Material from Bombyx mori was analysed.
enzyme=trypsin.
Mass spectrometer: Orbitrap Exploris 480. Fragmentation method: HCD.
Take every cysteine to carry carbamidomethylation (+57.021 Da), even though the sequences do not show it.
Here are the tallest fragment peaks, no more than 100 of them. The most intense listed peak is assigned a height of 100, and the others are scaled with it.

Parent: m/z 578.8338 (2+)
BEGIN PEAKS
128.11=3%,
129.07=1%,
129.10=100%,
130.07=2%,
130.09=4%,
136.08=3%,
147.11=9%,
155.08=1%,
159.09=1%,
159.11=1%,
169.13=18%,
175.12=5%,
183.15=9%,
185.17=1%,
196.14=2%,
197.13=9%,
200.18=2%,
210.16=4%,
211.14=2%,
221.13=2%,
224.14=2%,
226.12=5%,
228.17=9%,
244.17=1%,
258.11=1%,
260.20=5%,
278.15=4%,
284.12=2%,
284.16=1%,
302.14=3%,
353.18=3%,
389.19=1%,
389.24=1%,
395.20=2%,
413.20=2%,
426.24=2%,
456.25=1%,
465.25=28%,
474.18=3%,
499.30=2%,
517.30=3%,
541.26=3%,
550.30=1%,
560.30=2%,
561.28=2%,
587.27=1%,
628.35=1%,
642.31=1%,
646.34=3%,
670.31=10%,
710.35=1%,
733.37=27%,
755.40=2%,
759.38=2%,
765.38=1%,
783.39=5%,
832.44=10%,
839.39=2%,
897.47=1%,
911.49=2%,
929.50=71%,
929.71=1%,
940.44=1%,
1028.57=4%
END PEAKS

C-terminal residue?
Lysine (K)

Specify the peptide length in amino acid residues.
A total of 10 residues.

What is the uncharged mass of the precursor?
The expression (m/z − 1.00728) × 2 evaluates to 1155.653 Da.

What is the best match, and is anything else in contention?
KVPVSEQELK, 99%

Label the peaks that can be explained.
m/z 147.11: y1
m/z 260.20: y2
m/z 389.24: y3
m/z 517.30: y4
m/z 646.34: y5
m/z 733.37: y6
m/z 832.44: y7
m/z 929.50: y8
m/z 465.25: y8(2+)
m/z 1028.57: y9
m/z 228.17: b2
m/z 897.47: b8
m/z 129.10: y1-18
m/z 130.09: y1-17
m/z 911.49: y8-18
m/z 456.25: y8-18(2+)
m/z 210.16: b2-18
m/z 211.14: b2-17
m/z 200.18: a2
m/z 169.13: internal VP-28
m/z 197.13: internal VP
m/z 258.11: internal EQ
m/z 284.16: internal PVS
m/z 413.20: internal PVSE
m/z 474.18: internal SEQE
m/z 541.26: internal PVSEQ
m/z 670.31: internal PVSEQE